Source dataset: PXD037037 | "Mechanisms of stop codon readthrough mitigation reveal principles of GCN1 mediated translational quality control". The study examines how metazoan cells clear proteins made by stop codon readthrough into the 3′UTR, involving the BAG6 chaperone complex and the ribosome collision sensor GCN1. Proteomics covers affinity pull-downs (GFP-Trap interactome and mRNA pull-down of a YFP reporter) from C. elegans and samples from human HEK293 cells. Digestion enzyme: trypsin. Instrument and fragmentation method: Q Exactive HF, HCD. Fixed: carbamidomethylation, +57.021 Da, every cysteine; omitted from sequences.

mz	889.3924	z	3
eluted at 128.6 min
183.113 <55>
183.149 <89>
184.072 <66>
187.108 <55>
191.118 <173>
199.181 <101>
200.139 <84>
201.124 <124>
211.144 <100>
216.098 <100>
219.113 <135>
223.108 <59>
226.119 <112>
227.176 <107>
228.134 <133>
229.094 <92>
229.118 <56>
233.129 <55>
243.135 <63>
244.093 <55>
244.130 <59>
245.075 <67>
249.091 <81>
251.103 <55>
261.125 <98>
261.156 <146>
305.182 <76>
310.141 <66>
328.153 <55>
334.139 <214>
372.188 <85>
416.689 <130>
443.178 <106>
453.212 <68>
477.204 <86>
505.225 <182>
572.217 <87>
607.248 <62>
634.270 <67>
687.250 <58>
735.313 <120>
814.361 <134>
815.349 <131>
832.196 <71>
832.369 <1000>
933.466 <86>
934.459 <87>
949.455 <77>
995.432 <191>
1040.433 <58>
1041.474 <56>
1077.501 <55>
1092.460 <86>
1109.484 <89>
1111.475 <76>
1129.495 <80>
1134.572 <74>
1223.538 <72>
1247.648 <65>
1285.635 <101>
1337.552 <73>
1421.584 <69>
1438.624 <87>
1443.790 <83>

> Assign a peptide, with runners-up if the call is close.
FADFTM[Oxidation]LDTAVTNNNYPTEDENK - very high, 99%

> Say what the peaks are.
internal VT-H2O at 183.113, a2 at 191.118, internal VT at 201.124, internal TN at 216.098, b2 at 219.113, internal NN at 229.094, internal LD at 229.118, internal EN at 244.093, y2-NH3 at 244.130, internal ED at 245.075, internal TM[Oxidation] at 249.091, internal M[Oxidation]L at 261.125, y2 at 261.156, internal PTE-H2O at 310.141, internal PTE at 328.153, b3 at 334.139, y3-H2O at 372.188, y7²⁺ at 416.689, internal PTED at 443.178, internal TM[Oxidation]LD at 477.204, y4 at 505.225, internal PTEDE at 572.217, y5 at 634.270, y6 at 735.313, y7-H2O at 814.361, y7-NH3 at 815.349, y7 at 832.369, y8 at 995.432, b9-H2O at 1040.433, y9-NH3 at 1092.460, y9 at 1109.484, b10-H2O at 1111.475, b10 at 1129.495, y10 at 1223.538, y11 at 1337.552, y12-NH3 at 1421.584, y12 at 1438.624

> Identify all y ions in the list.
y2, y4, y5, y6, y7, y8, y9, y10, y11 and y12.

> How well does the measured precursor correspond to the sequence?
The theoretical m/z is 889.3903, which gives an error of +2.4 ppm.

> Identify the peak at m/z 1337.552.
Assignment for m/z 1337.552: y11, i.e. the last 11 residues (NNNYPTEDENK), charge 1+.